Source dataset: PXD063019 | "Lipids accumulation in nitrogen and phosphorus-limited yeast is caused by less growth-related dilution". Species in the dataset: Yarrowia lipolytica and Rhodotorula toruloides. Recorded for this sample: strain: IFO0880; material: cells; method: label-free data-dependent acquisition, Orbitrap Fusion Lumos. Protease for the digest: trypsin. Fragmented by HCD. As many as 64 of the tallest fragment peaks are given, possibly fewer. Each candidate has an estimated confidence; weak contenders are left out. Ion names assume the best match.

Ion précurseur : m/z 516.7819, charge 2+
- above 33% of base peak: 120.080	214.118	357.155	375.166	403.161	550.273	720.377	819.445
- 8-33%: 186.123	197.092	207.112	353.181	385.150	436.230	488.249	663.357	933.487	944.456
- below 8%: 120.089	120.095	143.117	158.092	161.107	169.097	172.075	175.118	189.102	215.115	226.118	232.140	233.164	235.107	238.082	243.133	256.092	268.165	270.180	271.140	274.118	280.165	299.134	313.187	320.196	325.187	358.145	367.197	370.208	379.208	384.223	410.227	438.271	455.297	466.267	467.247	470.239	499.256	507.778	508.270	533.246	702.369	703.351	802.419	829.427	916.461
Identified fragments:
120.080 imm. F
158.092 y1-NH3
175.118 y1
186.123 a2
197.092 b2-NH3
214.118 b2
215.115 y2-NH3
232.140 y2
270.180 VGI internal
271.140 NVG internal
313.187 b3
353.181 b4-NH3
370.208 b4
379.208 y3
384.223 NVGI internal
410.227 y8(2+)
436.230 y4
466.267 b5-NH3
467.247 y9(2+)
507.778 p-H2O(2+)
508.270 p-NH3(2+)
533.246 y5-NH3
550.273 y5
663.357 y6
703.351 y7-NH3
720.377 y7
802.419 y8-NH3
819.445 y8
916.461 y9-NH3
933.487 y9
Best match: VNVGINGFGR
Certainty: 99%
Modifications: none | Chemical formula: C45H73N15O13 | Intensity explained: 62% | Backbone bonds with an ion: 9 of 9 | Source protein: Glyceraldehyde-3-phosphate dehydrogenase (Rt10032_c15g5469, A0A511KM39) | Location: 31-40 | Species: Rhodotorula toruloides | Specificity: one end was not made by the enzyme | Order taken from the database: none